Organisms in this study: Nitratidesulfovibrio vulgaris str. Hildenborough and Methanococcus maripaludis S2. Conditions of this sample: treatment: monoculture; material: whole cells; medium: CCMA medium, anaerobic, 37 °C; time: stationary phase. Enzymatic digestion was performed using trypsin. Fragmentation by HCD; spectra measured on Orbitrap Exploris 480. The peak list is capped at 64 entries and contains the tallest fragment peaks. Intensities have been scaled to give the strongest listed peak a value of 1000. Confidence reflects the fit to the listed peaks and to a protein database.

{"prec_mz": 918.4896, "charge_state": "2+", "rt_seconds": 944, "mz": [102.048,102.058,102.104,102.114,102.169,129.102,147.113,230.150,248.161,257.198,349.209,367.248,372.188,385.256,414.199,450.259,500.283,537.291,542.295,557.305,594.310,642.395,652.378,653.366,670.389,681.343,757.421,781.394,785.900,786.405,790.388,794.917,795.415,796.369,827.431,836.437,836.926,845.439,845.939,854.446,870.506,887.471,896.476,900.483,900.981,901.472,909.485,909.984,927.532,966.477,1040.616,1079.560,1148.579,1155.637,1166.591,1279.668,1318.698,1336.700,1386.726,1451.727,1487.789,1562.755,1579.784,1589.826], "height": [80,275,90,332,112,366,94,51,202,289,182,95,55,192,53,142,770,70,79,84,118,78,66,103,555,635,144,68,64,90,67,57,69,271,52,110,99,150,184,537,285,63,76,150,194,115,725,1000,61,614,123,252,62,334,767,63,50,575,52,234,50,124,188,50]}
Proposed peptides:
* KKQDGISLGLDSGSTTTK, 0.99
Modified residues: none
Theoretical neutral mass: 1834.9636 Da
Precursor mass error: +0.6 ppm
Backbone bonds with an ion: 17 of 17
Protein's organism: Methanococcus maripaludis
Ions assigned: [(129.102, "y1-H2O"), (147.113, "y1"), (230.150, "y2-H2O"), (248.161, "y2"), (257.198, "b2"), (349.209, "y3"), (367.248, "b3-H2O"), (372.188, "int KQD"), (385.256, "b3"), (414.199, "int QDGI"), (450.259, "y4"), (500.283, "b4"), (537.291, "y5"), (557.305, "b5"), (594.310, "y6"), (642.395, "a6"), (652.378, "b6-H2O"), (653.366, "b6-NH3"), (670.389, "b6"), (681.343, "y7"), (757.421, "b7"), (781.394, "y16-H2O^2+"), (786.405, "b16-NH3^2+"), (790.388, "y16^2+"), (794.917, "b16^2+"), (795.415, "b16^2+ isotope"), (796.369, "y8"), (836.437, "b17-H2O^2+"), (836.926, "b17-NH3^2+"), (845.439, "b17^2+"), (845.939, "b17^2+ isotope"), (854.446, "y17^2+"), (870.506, "b8"), (909.485, "precursor-H2O^2+"), (909.984, "precursor-NH3^2+"), (927.532, "b9"), (966.477, "y10"), (1040.616, "b10"), (1079.560, "y11"), (1148.579, "y12-H2O"), (1155.637, "b11"), (1166.591, "y12"), (1279.668, "y13"), (1318.698, "y14-H2O"), (1336.700, "y14"), (1386.726, "b14"), (1451.727, "y15"), (1562.755, "y16-NH3"), (1579.784, "y16")]